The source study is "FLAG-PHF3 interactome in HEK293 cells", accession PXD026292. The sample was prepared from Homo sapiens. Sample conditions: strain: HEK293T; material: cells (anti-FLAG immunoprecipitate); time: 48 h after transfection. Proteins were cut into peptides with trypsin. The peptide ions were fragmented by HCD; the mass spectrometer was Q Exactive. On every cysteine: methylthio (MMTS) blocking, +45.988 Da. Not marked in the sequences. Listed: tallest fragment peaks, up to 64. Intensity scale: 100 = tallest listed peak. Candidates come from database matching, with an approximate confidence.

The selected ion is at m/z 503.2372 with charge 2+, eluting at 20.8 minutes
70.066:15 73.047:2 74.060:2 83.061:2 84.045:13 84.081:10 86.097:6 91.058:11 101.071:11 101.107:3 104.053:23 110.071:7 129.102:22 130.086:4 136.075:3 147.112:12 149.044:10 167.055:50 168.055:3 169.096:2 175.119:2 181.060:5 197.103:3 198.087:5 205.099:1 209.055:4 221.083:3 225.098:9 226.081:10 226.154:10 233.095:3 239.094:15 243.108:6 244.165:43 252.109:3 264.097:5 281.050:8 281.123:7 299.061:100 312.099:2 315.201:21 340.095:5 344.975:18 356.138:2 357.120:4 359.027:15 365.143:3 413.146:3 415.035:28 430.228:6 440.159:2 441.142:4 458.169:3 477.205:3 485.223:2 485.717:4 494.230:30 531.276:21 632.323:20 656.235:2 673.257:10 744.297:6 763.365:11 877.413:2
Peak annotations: immonium P (70.07), immonium T (74.06), immonium Q-17 (84.05), immonium K-17 (84.08), a1 (101.07), immonium K (101.11), immonium M (104.05), y1-18 (129.10), y1-17 (130.09), y1 (147.11), b2-18 (225.10), b2-17 (226.08), y2-18 (226.15), b2 (243.11), y2 (244.17), y3 (315.20), b3-18 (356.14), b3-17 (357.12), y4 (430.23), b4-17 (458.17), p-18(2+) (494.23), y5 (531.28), y6 (632.32), b6-18 (673.26), b7-18 (744.30), y7 (763.37), y8 (877.41)
Peptide candidates:
1. QNMTTDAPK, 0.99
Mods: none | Chemical formula: C40H68N12O16S | Calculated mass: 1004.4597 Da | Precursor error: +0.2 ppm | Bond coverage: 8 of 8 | Source protein: PHD finger protein 3 (PHF3, Q92576) | Location: 499-507 | Organism: Homo sapiens | Measured neutral mass: 1004.460 Da | Order not fixed by the main ion series: none